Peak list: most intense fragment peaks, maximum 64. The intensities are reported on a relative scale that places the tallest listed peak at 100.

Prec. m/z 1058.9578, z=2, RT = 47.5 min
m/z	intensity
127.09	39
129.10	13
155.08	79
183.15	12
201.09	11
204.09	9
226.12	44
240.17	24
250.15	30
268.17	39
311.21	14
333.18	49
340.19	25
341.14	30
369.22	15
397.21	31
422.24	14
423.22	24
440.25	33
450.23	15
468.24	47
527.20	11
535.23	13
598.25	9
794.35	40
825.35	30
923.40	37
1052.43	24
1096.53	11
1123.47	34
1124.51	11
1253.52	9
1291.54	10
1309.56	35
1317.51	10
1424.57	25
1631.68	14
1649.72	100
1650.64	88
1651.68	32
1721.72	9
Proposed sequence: GPLEAPQDGEAEEGTTSDGEK
Conf.: 0.99
Runners-up: none found
Chemical formula: C85H133N23O40; Precursor error: -3.3 ppm; Share of listed intensity explained: 69%; Protein match: A-kinase anchor protein 12 (Akap12, Q5QD51); Position in protein: 569-589; Neutral mass: 2115.901 Da; Residues whose order the peaks leave open: G1-P2, P6-Q7, G9-E10, G14-T16, S17-D18, G19-K21
Peak assignments: y3 at 333.18, y5 at 535.23, y8 at 794.35, y9 at 923.40, y10 at 1052.43, y11 at 1123.47, y13 at 1309.56, y14 at 1424.57, y16^2 at 825.35, b2 at 155.08, b3 at 268.17, b4 at 397.21, b5 at 468.24, y1-H2O at 129.10, y13-H2O at 1291.54, y16-H2O at 1631.68, b3-H2O at 250.15, b5-H2O at 450.23, b17-H2O at 1651.68, a2 at 127.09, a3 at 240.17, a4 at 369.22, a5 at 440.25, internal EA at 201.09, internal PQ at 226.12, internal PLE at 340.19, internal PQDGEA at 598.25

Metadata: The origin of the sample is Rattus norvegicus. Conditions of this sample: material: neonatal cardiomyocyte and sympathetic neuron co-culture cells; treatment: co-culture with sympathetic stellate neurons. The peptides come from proteins digested with trypsin. Mass spectrometer used: Q Exactive.